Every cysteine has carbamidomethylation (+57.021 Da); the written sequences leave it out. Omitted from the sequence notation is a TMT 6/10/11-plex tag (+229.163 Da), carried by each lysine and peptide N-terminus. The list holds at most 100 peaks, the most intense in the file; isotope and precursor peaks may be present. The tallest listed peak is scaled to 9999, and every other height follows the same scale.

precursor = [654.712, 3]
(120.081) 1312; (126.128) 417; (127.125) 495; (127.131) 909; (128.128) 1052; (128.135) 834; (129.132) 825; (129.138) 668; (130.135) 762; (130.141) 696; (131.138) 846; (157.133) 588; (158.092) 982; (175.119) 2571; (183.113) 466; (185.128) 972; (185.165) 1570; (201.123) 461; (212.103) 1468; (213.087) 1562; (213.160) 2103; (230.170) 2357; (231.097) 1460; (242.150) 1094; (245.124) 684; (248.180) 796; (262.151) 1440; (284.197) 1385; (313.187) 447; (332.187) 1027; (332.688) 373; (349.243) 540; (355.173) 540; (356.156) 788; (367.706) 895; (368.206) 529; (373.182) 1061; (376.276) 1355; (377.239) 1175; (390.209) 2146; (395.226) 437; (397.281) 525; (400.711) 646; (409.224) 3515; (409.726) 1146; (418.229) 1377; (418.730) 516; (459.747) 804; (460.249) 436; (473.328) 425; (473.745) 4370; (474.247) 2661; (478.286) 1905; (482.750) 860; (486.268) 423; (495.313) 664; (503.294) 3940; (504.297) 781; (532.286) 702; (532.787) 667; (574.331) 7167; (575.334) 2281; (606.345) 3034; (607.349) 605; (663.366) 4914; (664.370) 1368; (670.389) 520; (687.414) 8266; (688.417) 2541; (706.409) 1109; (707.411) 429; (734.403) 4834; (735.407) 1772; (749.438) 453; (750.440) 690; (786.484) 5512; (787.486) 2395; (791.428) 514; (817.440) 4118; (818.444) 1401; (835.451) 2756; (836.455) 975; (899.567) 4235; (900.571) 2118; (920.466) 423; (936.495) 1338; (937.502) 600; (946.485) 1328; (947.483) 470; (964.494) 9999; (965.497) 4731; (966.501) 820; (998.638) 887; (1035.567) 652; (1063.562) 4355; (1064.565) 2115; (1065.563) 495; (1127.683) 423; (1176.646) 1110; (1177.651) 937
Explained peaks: 964.49 b7 | 687.41 y6 | 574.33 y5 | 786.48 y7 | 663.37 b4 | 734.40 b5 | 965.50 b7 isotope | 1063.56 b8 | 899.57 y8 | 817.44 b6-H2O | 503.29 y4 | 606.35 b3 | 835.45 b6 | 175.12 y1 | 688.42 y6 isotope | 787.49 y7 isotope | 230.17 whole tag | 575.33 y5 isotope | 390.21 y3 | 900.57 y8 isotope | 1064.57 b8 isotope | 213.16 int. VL | 478.29 b2 | 735.41 b5 isotope | 185.17 int. VL-CO | 213.09 int. TE-H2O | 231.10 int. TE | 262.15 y2 | 818.44 b6-H2O isotope | 284.20 int. VLA | 664.37 b4 isotope | 936.50 a7 | 946.49 b7-H2O | 120.08 F immonium | 377.24 b1 | 1176.65 b9 | 706.41 a5 | 242.15 int. LQ | 373.18 y3-NH3 | 128.13 tag reporter | 158.09 y1-NH3 | 836.46 b6 isotope | 185.13 int. LA | 1177.65 b9 isotope | 127.13 tag reporter | 998.64 y9 | 131.14 tag reporter | 128.14 tag reporter | 129.13 tag reporter | 966.50 b7 2nd isotope | 504.30 y4 isotope | 130.14 tag reporter | 130.14 tag reporter | 245.12 y2-NH3 | 129.14 tag reporter | 1035.57 a8 | 607.35 b3 isotope | 937.50 a7 isotope | 157.13 int. LA-CO | 349.24 a1 | 397.28 int. LVLA | 670.39 y6-NH3 | 127.13 tag reporter | 1065.56 b8 2nd isotope | 947.48 b7-H2O isotope | 313.19 int. ALQ | 707.41 a5 isotope | 486.27 y4-NH3 | 1127.68 y10 | 126.13 tag reporter
Suggested sequence: FTQGATEVLVLALQSR
Confidence: very strong, 99%
Competing matches: none found
Calculated mass: 1961.1149 Da
Cleavages seen: 15 of 15
Protein: Actin filament-associated protein 1-like 1 (AFAP1L1, Q8TED9)
Location: 286-301
Measured neutral mass: 1961.114 Da
Stretches of unproven order: none

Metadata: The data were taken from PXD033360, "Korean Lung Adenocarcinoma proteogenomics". Species sampled: Homo sapiens. Sample details: material: lung tissue; clinical group: never-smoker lung adenocarcinoma without EGFR or ALK alteration; extract: tryptic peptides, high-pH reversed-phase fraction, global proteome; fraction: 21. Protease for the digest: trypsin. Spectra were acquired by HCD fragmentation; the instrument was Q Exactive.